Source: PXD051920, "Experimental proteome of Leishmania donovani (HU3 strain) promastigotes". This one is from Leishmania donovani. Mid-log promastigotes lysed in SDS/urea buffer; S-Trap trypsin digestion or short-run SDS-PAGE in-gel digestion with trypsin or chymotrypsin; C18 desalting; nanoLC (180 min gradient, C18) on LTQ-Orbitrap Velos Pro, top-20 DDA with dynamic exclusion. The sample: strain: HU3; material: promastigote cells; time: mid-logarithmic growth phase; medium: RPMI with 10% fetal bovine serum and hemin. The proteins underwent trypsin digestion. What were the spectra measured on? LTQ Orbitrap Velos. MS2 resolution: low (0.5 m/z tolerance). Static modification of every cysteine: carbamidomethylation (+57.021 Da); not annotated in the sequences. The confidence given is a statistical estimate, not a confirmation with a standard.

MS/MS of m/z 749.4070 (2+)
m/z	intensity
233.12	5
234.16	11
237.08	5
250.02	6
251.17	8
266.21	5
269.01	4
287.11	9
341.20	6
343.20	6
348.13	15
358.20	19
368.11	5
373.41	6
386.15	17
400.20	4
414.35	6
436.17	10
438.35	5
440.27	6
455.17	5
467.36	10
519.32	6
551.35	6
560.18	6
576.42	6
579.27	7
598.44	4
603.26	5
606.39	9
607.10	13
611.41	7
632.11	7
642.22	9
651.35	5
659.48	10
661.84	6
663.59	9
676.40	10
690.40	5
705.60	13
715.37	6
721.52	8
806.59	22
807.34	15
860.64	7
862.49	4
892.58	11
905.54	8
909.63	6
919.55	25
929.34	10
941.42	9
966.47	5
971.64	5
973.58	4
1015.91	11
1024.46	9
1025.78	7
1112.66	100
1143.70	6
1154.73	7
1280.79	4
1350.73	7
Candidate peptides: {"IHDNVITVSSGTVR": "90%"}
PTMs: none; Bonds covered: 6 of 13; Measured neutral mass: 1496.799 Da; Residues the ladder does not order: I1-H2, D3-V5, S10-R14
Fragment annotation: 519.32 = y5 | 606.39 = y6 | 705.60 = y7 | 806.59 = y8 | 919.55 = y9 | 251.17 = b2 | 579.27 = b5 | 892.58 = b8 | 358.20 = y3-NH3 | 414.35 = y4-H2O | 233.12 = b2-H2O | 348.13 = b3-H2O | 551.35 = a5